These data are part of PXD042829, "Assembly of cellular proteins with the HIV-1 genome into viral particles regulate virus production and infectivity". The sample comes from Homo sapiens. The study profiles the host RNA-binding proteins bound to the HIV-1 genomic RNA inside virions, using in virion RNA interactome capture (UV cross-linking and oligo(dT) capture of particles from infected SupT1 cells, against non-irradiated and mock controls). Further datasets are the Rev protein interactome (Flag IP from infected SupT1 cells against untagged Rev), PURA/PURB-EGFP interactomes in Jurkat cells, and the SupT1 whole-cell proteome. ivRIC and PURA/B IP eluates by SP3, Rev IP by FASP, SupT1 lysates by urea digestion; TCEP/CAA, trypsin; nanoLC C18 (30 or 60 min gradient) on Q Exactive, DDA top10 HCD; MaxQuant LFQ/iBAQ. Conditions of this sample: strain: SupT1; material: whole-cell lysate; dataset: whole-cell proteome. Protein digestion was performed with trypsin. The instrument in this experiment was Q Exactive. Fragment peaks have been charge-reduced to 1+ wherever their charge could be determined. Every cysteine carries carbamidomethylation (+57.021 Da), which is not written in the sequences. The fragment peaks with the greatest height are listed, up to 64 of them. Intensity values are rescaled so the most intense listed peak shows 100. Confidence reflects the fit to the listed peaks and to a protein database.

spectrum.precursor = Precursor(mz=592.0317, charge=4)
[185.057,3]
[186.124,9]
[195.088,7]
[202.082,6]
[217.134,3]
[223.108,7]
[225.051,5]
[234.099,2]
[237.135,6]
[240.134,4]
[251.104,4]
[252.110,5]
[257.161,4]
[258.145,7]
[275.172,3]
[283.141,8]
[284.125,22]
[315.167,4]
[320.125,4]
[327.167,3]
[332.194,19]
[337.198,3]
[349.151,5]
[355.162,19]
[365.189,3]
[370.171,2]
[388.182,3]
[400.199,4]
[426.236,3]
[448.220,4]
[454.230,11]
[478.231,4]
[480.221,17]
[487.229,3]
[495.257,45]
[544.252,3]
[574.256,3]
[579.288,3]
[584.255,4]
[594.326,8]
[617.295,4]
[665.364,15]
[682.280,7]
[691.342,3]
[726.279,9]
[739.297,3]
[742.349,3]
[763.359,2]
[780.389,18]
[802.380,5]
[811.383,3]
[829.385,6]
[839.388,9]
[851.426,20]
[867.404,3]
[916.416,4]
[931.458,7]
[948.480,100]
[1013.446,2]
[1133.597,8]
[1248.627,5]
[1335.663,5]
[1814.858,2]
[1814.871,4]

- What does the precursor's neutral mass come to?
  In daltons, 2364.098, from (m/z − 1.00728) × 4.

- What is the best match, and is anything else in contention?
  NSSYVHGGLDSN[Deamidated]GKPADAVYGQK
Confidence: strong, 95%

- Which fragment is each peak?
  948.480 -> y9+; 495.257 -> y4+; 284.125 -> internal-PAD; 851.426 -> y8+; 355.162 -> internal-PADA; 332.194 -> y3+; 780.389 -> y7+; 665.364 -> y6+; 454.230 -> internal-PADAV; 186.124 -> internal-GK; 594.326 -> y5+; 1133.597 -> y11+; 223.108 -> internal-SY-CO; 931.458 -> y9-NH3+; 258.145 -> y2-NH3+; 195.088 -> internal-HG; 237.135 -> internal-VH; 202.082 -> b2+; 349.151 -> internal-YGQ; 1335.663 -> y13+; 252.110 -> internal-HGG; 1248.627 -> y12+; 802.380 -> y16-NH3++; 617.295 -> internal-PADAVY; 448.220 -> internal-VYGQ; 315.167 -> y3-NH3+; 478.231 -> y4-NH3+; 400.199 -> internal-YVH; 251.104 -> internal-SY; 257.161 -> y2-H2O+; 1814.871 -> y18+; 275.172 -> y2+; 388.182 -> internal-SN[Deamidated]GK; 185.057 -> b2-NH3+; 487.229 -> internal-SYVH; 763.359 -> y7-NH3+

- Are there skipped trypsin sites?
  No, none.